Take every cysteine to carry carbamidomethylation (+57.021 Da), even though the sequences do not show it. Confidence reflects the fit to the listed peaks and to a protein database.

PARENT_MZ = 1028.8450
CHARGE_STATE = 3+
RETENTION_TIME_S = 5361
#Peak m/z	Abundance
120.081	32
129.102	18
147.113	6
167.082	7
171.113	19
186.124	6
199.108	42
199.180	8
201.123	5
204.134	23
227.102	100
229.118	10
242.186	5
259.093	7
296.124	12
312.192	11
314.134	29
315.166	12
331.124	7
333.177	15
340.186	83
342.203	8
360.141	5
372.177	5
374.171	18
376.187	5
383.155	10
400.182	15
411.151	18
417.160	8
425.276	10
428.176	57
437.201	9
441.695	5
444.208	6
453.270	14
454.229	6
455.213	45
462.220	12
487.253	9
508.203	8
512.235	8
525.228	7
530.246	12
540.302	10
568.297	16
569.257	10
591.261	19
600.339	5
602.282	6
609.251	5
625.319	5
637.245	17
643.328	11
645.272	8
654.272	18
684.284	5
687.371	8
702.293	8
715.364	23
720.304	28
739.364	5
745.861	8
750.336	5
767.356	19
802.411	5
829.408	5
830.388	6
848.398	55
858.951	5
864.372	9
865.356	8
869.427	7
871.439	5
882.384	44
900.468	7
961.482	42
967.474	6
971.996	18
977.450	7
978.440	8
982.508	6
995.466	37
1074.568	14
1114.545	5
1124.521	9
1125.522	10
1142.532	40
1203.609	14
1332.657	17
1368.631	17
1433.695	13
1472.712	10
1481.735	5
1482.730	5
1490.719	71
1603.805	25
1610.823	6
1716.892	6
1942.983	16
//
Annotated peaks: [(147.113, "y1 +K"), (204.134, "y2 +G"), (333.177, "y3 +E"), (462.220, "y4 +E"), (591.261, "y5 +E"), (720.304, "y6 +E"), (848.398, "y7 +K"), (961.482, "y8 +I"), (1074.568, "y9 +I"), (1203.609, "y10 +E"), (1332.657, "y11 +E"), (1433.695, "y12 +T"), (1490.719, "y13 +G"), (745.861, "y13^2+"), (1603.805, "y14 +I"), (802.411, "y14^2+"), (1716.892, "y15 +L"), (858.951, "y15^2+"), (1942.983, "y17 +PE"), (971.996, "y17^2+"), (199.108, "b2 +PT"), (314.134, "b3 +D"), (428.176, "b4 +N"), (525.228, "b5 +P"), (654.272, "b6 +E"), (767.356, "b7 +L"), (882.384, "b8 +D"), (995.466, "b9 +L"), (1142.532, "b10 +F"), (1368.631, "b12 +PE"), (129.102, "y1-H2O"), (186.124, "y2-H2O"), (315.166, "y3-H2O"), (444.208, "y4-H2O"), (702.293, "y6-H2O"), (830.388, "y7-H2O"), (1472.712, "y13-H2O"), (296.124, "b3-H2O"), (411.151, "b4-NH3"), (508.203, "b5-NH3"), (637.245, "b6-NH3"), (750.336, "b7-NH3"), (864.372, "b8-H2O"), (865.356, "b8-NH3"), (977.450, "b9-H2O"), (978.440, "b9-NH3"), (1124.521, "b10-H2O"), (171.113, "a2"), (400.182, "a4"), (739.364, "a7"), (967.474, "a9"), (1114.545, "a10"), (201.123, "internal LD-CO"), (227.102, "internal PE"), (229.118, "internal LD"), (242.186, "internal IK"), (259.093, "internal EE"), (331.124, "internal TDN"), (340.186, "internal PEL"), (342.203, "internal LDL"), (360.141, "internal TEE"), (372.177, "internal EEI"), (374.171, "internal FPE"), (376.187, "internal DLF"), (417.160, "internal GTEE"), (453.270, "internal PELI"), (454.229, "internal NPEL"), (455.213, "internal PELD"), (487.253, "internal LFPE"), (568.297, "internal PELDL"), (715.364, "internal PELDLF"), (120.081, "immonium F"), (1125.522, "b10-H2O iso1")]
Sequences that fit:
  PTDNPELDLFPELIGTEEIIKEEEEGK	99%
Modifications: none
Precursor mass error: +1.9 ppm
Share of listed intensity explained: 87%
Bond coverage: 24 of 26
Species: Homo sapiens
Neutral mass: 3083.513 Da

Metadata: The biological material was derived from Homo sapiens. Experimental condition: clinical group: histologically normal; time: fetal; material: brain; extract: basic reversed-phase peptide fractionation; method: basic reversed-phase fractionation, LTQ Orbitrap Elite; fraction: 05. Fragment ions were generated by HCD.